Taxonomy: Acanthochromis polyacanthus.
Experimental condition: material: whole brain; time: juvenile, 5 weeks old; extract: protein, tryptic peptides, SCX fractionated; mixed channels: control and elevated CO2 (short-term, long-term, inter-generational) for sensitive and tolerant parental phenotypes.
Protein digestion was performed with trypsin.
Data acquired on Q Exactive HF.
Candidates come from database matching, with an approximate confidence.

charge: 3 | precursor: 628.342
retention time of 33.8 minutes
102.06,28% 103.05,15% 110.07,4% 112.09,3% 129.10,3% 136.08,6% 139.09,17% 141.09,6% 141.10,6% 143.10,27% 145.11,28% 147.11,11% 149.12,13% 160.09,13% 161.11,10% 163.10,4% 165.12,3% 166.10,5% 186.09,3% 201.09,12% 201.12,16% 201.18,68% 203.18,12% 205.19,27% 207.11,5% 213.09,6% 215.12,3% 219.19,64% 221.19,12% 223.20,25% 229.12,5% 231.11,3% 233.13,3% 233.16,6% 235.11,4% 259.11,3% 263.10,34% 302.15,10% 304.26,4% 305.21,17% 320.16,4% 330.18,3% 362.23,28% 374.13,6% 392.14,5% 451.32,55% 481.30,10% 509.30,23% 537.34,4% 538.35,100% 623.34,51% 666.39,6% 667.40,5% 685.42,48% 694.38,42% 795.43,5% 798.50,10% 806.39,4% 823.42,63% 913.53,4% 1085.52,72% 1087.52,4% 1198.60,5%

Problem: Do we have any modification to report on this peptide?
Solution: Yes, it has an iTRAQ 8-plex tag on the N-terminus and an iTRAQ 8-plex tag on K11.

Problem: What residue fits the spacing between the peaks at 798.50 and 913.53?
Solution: The separation is 115.03, consistent with aspartate (D) at residue mass 115.03.

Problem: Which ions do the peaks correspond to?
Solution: imm. E 102.06, int(NA) 186.09, int(AE) 201.09, int(DL-CO) 201.12, int(FS-CO) 207.11, int(DL) 229.12, int(FS) 235.11, int(FD) 263.10, intact tag 305.21, b1 362.23, int(EFD-H2O) 374.13, int(EFD) 392.14, y1 451.32, a2 481.30, b2 509.30, y2 538.35, b3 623.34, a4 666.39, y3-H2O 667.40, y3 685.42, b4 694.38, a5 795.43, y4 798.50, b5 823.42, y5 913.53, b7 1085.52, b8 1198.60

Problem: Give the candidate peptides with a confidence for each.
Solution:
#1 (+304.21)-GFNAEFDLFSK(+304.21)	confident

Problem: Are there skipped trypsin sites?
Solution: No missed cleavages.

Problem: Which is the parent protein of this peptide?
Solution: phospholipid-hydroperoxide glutathione peroxidase (A0A3Q1H4X9), residues 105 to 115.

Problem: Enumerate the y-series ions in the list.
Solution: y1, y2, y3, y4 and y5.